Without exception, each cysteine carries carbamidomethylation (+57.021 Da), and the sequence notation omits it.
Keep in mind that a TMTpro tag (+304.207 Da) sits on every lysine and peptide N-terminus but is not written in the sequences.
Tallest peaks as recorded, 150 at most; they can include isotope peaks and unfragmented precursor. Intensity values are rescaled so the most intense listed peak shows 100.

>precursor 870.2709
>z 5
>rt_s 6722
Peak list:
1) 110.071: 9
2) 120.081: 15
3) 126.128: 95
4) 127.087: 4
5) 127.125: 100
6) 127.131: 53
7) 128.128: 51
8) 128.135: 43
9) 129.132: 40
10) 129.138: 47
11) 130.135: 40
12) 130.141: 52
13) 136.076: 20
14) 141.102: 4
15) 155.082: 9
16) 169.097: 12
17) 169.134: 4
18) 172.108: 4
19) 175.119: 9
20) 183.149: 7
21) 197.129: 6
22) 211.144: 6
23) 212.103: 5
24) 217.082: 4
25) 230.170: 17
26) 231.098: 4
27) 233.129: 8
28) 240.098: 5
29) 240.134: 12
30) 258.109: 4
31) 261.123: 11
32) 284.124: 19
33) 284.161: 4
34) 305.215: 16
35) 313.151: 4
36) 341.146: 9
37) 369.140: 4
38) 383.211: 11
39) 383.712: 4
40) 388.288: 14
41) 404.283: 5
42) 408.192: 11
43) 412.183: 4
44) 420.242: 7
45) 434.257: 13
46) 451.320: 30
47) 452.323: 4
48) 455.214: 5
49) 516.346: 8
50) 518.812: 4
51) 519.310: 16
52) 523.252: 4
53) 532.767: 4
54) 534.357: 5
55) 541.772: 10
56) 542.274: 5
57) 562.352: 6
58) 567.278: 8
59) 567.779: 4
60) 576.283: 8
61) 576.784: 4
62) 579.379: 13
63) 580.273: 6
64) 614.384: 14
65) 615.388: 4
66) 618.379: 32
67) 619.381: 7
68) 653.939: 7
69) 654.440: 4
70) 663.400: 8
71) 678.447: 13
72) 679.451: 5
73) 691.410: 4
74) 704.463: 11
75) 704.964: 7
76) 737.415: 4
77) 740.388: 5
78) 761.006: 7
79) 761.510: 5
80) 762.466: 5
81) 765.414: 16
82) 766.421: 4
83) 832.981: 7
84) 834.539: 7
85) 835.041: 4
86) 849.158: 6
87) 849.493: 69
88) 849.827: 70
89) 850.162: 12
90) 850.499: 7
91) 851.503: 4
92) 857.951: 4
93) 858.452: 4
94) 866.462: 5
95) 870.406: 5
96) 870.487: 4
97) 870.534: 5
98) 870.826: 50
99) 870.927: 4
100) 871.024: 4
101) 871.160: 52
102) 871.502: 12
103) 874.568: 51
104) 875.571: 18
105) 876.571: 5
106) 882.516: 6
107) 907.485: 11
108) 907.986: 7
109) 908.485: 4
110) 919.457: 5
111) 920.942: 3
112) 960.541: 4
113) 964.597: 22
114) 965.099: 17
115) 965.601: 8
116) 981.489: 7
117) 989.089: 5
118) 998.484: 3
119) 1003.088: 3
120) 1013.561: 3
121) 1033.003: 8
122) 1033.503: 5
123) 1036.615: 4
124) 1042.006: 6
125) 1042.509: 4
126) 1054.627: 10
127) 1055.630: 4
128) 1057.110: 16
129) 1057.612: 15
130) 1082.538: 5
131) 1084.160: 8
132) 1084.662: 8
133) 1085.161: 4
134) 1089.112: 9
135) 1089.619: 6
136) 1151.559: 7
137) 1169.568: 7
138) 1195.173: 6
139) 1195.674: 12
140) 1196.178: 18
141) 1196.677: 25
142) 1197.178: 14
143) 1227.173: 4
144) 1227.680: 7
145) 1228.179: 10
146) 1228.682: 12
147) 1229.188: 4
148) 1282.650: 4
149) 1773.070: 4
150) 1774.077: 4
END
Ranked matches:
1. DVVM(+15.99)TDTSLTEEQAGPGEPAAPYFITKPVVQK (prob. 99%)
Formula: C176[13C]21H315N39[15N]6O61S; Monoisotopic mass: 4346.3177 Da; Mass error: +0.1 ppm; Cleavages seen: 19 of 31; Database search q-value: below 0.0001; Source protein: Titin (TTN, Q8WZ42); Taxon: Homo sapiens; Precursor neutral mass: 4346.318 Da
Ion assignments: 451.320 is y1 | 579.379 is y2 | 678.447 is y3 | 874.568 is y5 | 653.939 is y6²⁺ | 704.463 is y7²⁺ | 761.006 is y8²⁺ | 834.539 is y9²⁺ | 964.597 is y11²⁺ | 1084.160 is y14²⁺ | 420.242 is b1 | 519.310 is b2 | 618.379 is b3 | 765.414 is b4 | 866.462 is b5 | 981.489 is b6 | 1082.538 is b7 | 1169.568 is b8 | 1282.650 is b9 | 562.352 is y2-NH3 | 1151.559 is b8-H2O | 737.415 is a4 | 212.103 is internal GPG | 240.134 is internal PAA | 284.124 is internal PGE | 341.146 is internal GPGE | 408.192 is internal PYF | 523.252 is internal PGEPAA | 1054.627 is internal PYFITK | 120.081 is imm(F) | 136.076 is imm(Y) | 305.215 is cleaved tag | 126.128 is reporter | 127.125 is reporter | 127.131 is reporter | 128.128 is reporter | 128.135 is reporter | 129.132 is reporter | 129.138 is reporter | 130.135 is reporter | 130.141 is reporter | 452.323 is y1+i | 619.381 is b3+i | 654.440 is y6²⁺+i | 679.451 is y3+i | 704.964 is y7²⁺+i | 761.510 is y8²⁺+i | 766.421 is b4+i | 835.041 is y9²⁺+i | 875.571 is y5+i | 876.571 is y5+2i | 965.099 is y11²⁺+i | 965.601 is y11²⁺+2i | 1055.630 is internal PYFITK+i | 1084.662 is y14²⁺+i | 1085.161 is y14²⁺+2i

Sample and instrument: The sample analysed here came from Homo sapiens. The enzyme used for digestion was trypsin. How were the spectra acquired? On Orbitrap Exploris 480, using HCD.